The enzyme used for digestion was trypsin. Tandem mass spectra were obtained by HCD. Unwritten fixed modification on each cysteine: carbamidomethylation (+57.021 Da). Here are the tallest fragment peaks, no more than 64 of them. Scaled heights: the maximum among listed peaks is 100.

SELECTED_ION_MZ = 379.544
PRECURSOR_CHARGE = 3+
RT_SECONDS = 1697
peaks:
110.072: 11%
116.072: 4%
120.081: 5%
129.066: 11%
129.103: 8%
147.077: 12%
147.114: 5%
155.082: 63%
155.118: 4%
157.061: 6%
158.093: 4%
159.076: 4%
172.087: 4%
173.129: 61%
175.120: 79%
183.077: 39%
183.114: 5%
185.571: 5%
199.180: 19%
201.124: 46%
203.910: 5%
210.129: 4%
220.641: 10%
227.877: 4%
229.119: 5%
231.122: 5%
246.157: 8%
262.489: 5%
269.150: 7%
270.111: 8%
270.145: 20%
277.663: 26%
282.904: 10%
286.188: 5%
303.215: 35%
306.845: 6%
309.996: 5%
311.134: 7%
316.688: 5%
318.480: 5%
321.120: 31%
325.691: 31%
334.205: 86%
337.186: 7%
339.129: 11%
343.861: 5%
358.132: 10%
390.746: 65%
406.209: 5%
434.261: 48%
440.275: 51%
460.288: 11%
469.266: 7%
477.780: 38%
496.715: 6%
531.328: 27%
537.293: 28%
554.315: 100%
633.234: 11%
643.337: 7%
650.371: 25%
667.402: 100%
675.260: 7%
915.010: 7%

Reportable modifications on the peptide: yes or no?
Yes - cyclisation to pyroglutamate on the N-terminus.

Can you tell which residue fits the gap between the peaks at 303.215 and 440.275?
Between the peaks lies a gap of 137.060, matching histidine (H), for which the residue mass is 137.059.

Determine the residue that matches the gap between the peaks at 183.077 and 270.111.
The gap equals 87.034 and corresponds to serine (S), which has a residue mass of 87.032.

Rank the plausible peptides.
1) (-17.03)-QASSILNHKR	99%

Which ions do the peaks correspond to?
mz,ion
110.072,H immonium
155.082,a2
158.093,y1-NH3
159.076,internal AS
173.129,internal SI-CO
175.120,y1
183.077,b2
183.114,internal SI-H2O
201.124,internal SI
220.641,y3++
269.150,y4-NH3++
270.111,b3
277.663,y4++
286.188,y2-NH3
303.215,y2
325.691,y5-NH3++
334.205,y5++
339.129,b4-H2O
390.746,y6++
434.261,y7++
440.275,y3
469.266,y8-NH3++
477.780,y8++
537.293,y4-NH3
554.315,y4
650.371,y5-NH3
667.402,y5

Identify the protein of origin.
Zinc finger protein 223 (ZNF223, Q9UK11), residues 411 to 420.

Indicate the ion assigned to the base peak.
The ion observed at m/z 667.402 is y5. It represents the last 5 residues (LNHKR), charge 1+.